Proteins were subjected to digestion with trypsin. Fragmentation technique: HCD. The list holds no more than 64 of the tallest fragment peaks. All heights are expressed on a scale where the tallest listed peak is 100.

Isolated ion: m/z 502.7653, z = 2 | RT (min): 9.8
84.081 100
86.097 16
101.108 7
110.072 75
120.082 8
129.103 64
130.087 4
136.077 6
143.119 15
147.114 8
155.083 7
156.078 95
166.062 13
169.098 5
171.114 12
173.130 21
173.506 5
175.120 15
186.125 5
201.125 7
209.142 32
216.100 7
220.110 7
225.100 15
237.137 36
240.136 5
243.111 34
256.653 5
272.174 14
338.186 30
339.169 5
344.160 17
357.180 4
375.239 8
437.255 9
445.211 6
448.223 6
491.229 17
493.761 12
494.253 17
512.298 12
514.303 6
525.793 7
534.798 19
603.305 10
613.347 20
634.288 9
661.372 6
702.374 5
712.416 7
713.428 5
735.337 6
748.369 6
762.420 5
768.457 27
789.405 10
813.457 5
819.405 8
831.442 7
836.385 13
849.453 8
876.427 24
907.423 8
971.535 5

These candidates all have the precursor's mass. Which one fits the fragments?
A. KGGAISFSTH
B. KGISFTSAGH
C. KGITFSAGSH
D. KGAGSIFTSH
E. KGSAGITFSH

Pick D, KGAGSIFTSH.

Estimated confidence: firm, 99%
Matched peaks: 84.081: immonium K-NH3; 86.097: immonium L/I; 101.108: a1; 110.072: immonium H; 120.082: immonium F; 156.078: y1; 169.098: b2-NH3; 186.125: b2; 216.100: AGS internal; 225.100: y2-H2O; 240.136: b3-NH3; 243.111: y2; 344.160: y3; 491.229: y4; 493.761: precursor-H2O 2+; 494.253: precursor-NH3 2+; 514.303: b6; 661.372: b7; 748.369: y7; 762.420: b8; 819.405: y8; 831.442: b9-H2O; 849.453: b9; 876.427: y9